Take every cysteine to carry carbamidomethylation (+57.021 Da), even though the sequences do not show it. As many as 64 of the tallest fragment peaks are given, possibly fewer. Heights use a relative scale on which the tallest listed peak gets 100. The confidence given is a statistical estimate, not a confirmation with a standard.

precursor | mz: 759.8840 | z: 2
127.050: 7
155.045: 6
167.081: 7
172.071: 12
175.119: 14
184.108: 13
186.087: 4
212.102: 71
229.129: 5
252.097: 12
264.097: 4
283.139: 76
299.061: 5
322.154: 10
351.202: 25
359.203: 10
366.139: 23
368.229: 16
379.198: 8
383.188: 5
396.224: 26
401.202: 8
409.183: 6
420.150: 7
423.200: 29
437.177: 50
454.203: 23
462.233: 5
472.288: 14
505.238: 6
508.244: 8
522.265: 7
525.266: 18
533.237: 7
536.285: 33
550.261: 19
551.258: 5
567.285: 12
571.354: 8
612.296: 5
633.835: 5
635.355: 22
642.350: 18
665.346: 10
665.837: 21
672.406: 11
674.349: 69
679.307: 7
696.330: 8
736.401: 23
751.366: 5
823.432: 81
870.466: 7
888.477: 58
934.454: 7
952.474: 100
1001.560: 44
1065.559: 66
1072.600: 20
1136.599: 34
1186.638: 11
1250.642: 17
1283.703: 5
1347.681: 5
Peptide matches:
#1 GNPNALESTVLTM[+15.9949]R, probability 99%
Modifications: oxidation on M13; Chemical formula: C62H107N19O23S; Calculated monoisotopic mass: 1517.7508 Da; Precursor mass error: +1.7 ppm; Observed mass: 1517.753 Da
Assignments:
y1	175.119
y2	322.154
y3	423.200
y4	536.285
y5	635.355
y6	736.401
y7	823.432
y8	952.474
y9	1065.559
y10	1136.599
y11	1250.642
y12	1347.681
y12^2+	674.349
b2	172.071
b5	454.203
b6	567.285
b7	696.330
y3-CH4SO	359.203
y4-CH4SO	472.288
y5-CH4SO	571.354
y6-CH4SO	672.406
y8-CH4SO	888.477
y9-CH4SO	1001.560
y10-CH4SO	1072.600
y11-CH4SO	1186.638
y12-CH4SO^2+	642.350
y12-H2O^2+	665.346
y12-NH3^2+	665.837
b2-NH3	155.045
b3-NH3	252.097
b4-NH3	366.139
b5-NH3	437.177
b6-NH3	550.261
b7-NH3	679.307
parent-NH3^2+	751.366
internal NP-CO	184.108
internal NA	186.087
internal NP	212.102
internal PNA	283.139
internal PNAL	396.224
internal ALES	401.202
internal PNALE	525.266
internal PNALES	612.296

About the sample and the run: The sample was sourced from Craspedostauros australis. Conditions of this sample: material: frustule (cell wall) extract. enzyme=trypsin. The instrument in this experiment was Q Exactive HF.